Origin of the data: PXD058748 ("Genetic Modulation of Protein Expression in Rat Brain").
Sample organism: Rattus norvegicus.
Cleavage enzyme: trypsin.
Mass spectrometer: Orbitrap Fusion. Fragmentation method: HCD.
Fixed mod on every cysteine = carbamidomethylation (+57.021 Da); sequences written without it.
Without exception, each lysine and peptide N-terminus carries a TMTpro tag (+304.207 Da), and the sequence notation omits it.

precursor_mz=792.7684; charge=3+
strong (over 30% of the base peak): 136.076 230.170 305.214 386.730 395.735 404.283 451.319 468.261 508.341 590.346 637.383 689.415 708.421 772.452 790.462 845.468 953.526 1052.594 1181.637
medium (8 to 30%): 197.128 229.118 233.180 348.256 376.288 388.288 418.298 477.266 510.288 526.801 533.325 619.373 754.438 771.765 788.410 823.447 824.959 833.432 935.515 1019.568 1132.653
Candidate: IDSYLREIEGSFPNK, strong
Modified residues: only the fixed ones
Chemical formula: C95[13C]14H172N22[15N]4O32
Calculated mass: 2375.2982 Da
Matched intensity: 31%
Protein match: Dynein axonemal heavy chain 2 (Dnah2, A0A0G2JYL5)
Taxon: Rattus norvegicus
Measured neutral mass: 2375.283 Da
Peak annotations: {"451.319": "y(1)", "953.526": "y(6)", "477.266": "y(6)++", "418.298": "b(1)", "533.325": "b(2)", "1052.594": "b(6)", "526.801": "b(6)++", "1181.637": "b(7)", "935.515": "y(6)-H2O", "468.261": "y(6)-H2O++", "136.076": "imm(Y)"}